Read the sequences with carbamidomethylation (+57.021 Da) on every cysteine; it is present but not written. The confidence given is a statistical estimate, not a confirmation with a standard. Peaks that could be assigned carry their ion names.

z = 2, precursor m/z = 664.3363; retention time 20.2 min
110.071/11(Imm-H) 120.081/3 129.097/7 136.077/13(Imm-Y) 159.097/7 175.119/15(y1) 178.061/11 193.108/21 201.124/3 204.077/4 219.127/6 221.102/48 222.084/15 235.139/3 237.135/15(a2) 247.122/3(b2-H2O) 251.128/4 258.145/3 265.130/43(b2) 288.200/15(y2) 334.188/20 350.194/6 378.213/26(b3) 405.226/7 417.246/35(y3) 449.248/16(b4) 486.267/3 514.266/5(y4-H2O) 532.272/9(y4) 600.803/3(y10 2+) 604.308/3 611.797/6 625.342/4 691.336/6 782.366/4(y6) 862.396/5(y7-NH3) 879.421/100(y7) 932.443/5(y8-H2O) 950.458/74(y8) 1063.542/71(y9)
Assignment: [Delta:H(2)C(2)]-THLAPYSDELR - probable
Modifications: an acetaldehyde adduct on the N-terminus
Monoisotopic mass: 1326.6568 Da
Mass error: +0.9 ppm
Matched intensity: 71%
Backbone bonds with an ion: 9 of 10
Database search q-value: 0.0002
Protein's organism: Homo sapiens

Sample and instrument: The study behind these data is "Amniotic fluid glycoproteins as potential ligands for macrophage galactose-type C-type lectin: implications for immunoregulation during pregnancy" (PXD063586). Sample origin: Homo sapiens. Lectin (MGL, WFL, VVL) pull-down from amniotic fluid; TCEP reduction, MMTS alkylation, trypsin digestion; Evosep One with PepSep C18 column (44 or 88 min gradient); Orbitrap Exploris 480, positive mode, DDA top 40, HCD. Digestion enzyme: trypsin. Spectrometer: Orbitrap Exploris 480.